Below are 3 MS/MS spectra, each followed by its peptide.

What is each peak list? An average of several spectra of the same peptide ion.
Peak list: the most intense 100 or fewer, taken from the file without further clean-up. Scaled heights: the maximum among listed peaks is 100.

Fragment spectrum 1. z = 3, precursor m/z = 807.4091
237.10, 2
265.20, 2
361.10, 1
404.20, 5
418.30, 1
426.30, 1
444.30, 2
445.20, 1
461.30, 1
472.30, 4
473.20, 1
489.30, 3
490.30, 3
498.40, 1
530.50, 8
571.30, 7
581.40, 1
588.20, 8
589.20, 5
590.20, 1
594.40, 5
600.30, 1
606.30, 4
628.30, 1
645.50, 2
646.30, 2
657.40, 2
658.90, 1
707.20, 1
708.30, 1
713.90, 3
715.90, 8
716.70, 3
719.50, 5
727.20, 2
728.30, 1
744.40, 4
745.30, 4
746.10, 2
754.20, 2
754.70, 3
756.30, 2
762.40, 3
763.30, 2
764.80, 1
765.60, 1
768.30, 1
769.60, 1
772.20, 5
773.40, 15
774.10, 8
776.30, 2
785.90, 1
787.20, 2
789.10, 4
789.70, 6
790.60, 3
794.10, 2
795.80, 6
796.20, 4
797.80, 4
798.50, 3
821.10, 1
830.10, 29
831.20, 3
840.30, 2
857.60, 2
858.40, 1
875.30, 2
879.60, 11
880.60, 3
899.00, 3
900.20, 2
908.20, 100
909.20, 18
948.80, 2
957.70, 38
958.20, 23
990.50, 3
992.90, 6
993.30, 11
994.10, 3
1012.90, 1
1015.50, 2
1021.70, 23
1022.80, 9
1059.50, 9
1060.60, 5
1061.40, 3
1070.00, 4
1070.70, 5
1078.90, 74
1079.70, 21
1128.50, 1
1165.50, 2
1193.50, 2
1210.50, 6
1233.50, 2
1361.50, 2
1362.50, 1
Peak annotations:
  1059.50 y10
  594.40 y11++ +K
  715.90 y13++ +NE
  773.40 y14++ +D
  830.10 y15++ +L
  879.60 y16++ +V
  908.20 y17++ +G
  957.70 y18++ +V
  1021.70 y20++ +GA
  1078.90 y21++ +N
  606.30 b6
  762.40 b8 +GV
  990.50 b10 +LD
  1233.50 b12 +NE
  489.30 b5-H2O
  588.20 b6-H2O
  744.40 b8-H2O
  237.10 a2
  993.30 y19++ or b19-H2O++
  763.30 b8 isotope
  1060.60 y10 isotope
Proposed sequence: TYNGAVGVLDNEKPC(cam)GTILEAAK
Conf.: confident
Source protein: Alkaline phosphatase (SPBC14F5.13c, O60109) | Species: Schizosaccharomyces pombe

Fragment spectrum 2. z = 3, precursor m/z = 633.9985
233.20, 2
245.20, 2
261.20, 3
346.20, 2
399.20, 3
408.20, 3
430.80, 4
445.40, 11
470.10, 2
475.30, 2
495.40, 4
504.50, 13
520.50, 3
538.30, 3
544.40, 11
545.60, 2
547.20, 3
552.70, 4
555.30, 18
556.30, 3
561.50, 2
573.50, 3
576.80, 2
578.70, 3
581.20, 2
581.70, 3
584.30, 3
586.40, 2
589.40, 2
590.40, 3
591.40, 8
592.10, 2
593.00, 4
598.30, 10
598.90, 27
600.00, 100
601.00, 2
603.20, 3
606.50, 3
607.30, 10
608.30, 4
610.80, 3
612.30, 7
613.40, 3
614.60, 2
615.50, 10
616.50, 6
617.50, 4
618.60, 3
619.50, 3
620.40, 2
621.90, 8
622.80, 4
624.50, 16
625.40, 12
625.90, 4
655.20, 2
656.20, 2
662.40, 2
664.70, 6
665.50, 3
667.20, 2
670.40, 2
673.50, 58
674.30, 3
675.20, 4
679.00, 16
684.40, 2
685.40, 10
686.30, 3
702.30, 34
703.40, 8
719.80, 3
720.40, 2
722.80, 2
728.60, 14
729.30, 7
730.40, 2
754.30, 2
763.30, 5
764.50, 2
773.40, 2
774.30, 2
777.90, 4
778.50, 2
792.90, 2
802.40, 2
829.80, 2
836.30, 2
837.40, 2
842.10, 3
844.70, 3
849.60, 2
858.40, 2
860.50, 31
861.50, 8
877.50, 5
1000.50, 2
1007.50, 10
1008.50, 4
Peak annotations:
  346.20 y3 +QAK
  445.40 y4 +V
  544.40 y5 +V
  615.50 y6 +A
  600.00 y11++
  673.50 y12++ +F
  555.30 b5
  702.30 b6 +F
  679.00 b12++
  728.60 b13++ +V
  598.30 y6-NH3
  685.40 b6-NH3
  545.60 y5 isotope
  556.30 b5 isotope
  686.30 b6-NH3 isotope
  703.40 b6 isotope
Proposed sequence: VLNEVFPNEENAVVQAK
Conf.: confident
Source protein: ATP-dependent RNA helicase mss116, mitochondrial (mss116, O13622) | Species: Schizosaccharomyces pombe

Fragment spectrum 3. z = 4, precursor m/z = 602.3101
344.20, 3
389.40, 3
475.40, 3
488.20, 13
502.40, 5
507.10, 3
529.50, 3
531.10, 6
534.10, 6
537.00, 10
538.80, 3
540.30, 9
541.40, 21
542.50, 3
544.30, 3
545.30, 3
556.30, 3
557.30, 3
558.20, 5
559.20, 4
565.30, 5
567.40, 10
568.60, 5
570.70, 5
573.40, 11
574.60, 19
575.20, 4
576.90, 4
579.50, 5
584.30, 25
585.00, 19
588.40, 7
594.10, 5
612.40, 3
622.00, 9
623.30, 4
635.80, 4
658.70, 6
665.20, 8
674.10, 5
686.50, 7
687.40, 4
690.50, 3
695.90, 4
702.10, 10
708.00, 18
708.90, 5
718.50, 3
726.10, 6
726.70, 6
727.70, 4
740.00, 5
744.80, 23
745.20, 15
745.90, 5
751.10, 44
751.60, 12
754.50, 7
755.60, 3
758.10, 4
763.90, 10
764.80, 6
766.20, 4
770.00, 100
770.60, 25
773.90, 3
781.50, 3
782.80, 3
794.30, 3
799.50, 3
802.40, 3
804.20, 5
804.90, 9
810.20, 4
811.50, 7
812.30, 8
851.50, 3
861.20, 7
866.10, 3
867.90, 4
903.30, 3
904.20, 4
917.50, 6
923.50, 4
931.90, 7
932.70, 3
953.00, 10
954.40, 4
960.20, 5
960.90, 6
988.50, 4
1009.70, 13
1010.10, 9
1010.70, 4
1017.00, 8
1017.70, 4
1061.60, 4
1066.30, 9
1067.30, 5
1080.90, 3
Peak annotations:
  502.40 y4
  573.40 y5 +A
  686.50 y6 +L
  799.50 y7 +L
  567.40 y14+++
  622.00 y15+++ +Y
  708.00 y17+++ +EE
  770.00 y19+++ +GE
  544.30 b5
  794.30 b7 +YS
  574.60 b14+++
  953.00 b16++ +LA
  1009.70 b17++ +I
  1066.30 b18++ +I
Proposed sequence: VGEEEYSLYRDHELLAIIKE
Conf.: confident
Source protein: 10 kDa heat shock protein, mitochondrial (hsp10, O59804) | Species: Schizosaccharomyces pombe

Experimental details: The analysed material came from Schizosaccharomyces pombe. MS/MS fragmentation: CID. Fragment masses are of low resolution, good to about 0.5 m/z.